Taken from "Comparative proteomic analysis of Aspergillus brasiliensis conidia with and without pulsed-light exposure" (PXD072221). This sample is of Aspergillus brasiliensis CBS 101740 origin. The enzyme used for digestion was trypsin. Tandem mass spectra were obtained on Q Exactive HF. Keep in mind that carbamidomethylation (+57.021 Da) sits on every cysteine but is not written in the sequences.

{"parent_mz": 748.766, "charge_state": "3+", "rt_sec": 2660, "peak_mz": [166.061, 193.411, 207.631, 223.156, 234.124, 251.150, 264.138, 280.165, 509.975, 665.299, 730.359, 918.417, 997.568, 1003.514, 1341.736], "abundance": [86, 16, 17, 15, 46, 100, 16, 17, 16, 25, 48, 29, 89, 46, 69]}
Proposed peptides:
1) IHPLSINKPLKPLSDW(diox)VVR (prob. 0.35)
Observed mass: 2243.276 Da
Peaks accounted for: 1003.514 = y8; 1341.736 = y11; 997.568 = y17 2+; 251.150 = b2; 223.156 = a2